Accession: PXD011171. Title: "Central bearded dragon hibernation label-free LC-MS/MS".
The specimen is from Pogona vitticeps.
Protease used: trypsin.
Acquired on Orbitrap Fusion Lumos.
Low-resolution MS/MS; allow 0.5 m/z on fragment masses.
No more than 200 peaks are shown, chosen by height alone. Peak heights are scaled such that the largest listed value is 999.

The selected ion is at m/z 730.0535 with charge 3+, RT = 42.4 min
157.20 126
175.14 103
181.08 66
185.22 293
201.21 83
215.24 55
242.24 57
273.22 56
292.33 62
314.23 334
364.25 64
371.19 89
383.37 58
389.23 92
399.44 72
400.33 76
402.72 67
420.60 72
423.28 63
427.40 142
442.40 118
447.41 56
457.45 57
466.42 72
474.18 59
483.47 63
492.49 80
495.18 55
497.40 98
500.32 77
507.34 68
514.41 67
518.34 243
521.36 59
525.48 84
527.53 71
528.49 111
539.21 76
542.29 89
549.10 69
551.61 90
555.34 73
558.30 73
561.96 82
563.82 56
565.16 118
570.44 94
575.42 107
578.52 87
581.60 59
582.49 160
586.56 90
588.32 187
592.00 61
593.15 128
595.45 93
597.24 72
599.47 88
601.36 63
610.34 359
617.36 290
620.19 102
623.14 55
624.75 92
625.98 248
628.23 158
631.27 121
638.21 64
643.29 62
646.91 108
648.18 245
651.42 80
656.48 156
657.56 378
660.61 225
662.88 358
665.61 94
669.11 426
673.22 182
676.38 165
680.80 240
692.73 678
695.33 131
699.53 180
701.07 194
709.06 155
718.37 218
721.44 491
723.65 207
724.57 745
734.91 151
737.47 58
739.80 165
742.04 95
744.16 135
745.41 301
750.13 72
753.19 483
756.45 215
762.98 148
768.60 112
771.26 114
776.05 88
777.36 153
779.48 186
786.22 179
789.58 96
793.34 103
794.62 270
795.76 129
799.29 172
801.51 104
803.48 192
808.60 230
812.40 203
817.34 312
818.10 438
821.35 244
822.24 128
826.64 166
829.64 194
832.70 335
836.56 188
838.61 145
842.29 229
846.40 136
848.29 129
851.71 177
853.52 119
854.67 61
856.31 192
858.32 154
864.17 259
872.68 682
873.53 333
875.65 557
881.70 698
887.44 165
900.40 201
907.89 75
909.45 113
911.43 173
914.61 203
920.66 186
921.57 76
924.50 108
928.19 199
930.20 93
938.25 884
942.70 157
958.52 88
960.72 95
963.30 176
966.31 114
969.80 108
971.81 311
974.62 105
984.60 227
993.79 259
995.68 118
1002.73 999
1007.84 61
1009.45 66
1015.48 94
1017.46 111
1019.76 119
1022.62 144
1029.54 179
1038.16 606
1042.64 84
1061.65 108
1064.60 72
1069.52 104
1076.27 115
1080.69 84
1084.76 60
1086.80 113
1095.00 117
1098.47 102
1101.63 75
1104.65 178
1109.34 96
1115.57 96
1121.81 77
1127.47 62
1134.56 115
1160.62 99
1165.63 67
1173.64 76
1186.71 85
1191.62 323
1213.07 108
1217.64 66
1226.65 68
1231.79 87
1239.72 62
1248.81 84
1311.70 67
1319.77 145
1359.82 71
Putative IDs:
1) LAELQEGKKSTEEQVETLR: 99%
Mass error: +0.2 ppm
Intensity explained: 27%
Backbone bonds with an ion: 15 of 18
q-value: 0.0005
Source protein: Glucosidase 2 subunit beta (PRKCSH, A0A6J0TIC8)
Assigned peaks:
y1: 175.14
b2: 185.22
b3: 314.23
y3: 389.23
y4-H2O: 500.32
y4: 518.34
b5: 555.34
y5: 617.36
y11++: 660.61
y17+++: 669.11
y18+++: 692.73
y12++: 724.57
y6: 745.41
y13++: 753.19
y14++: 817.34
y15++: 881.70
y16++: 938.25
y17++: 1002.73
y18++: 1038.16
b10: 1084.76
y9: 1104.65
y10-H2O: 1173.64
y10: 1191.62
y11: 1319.77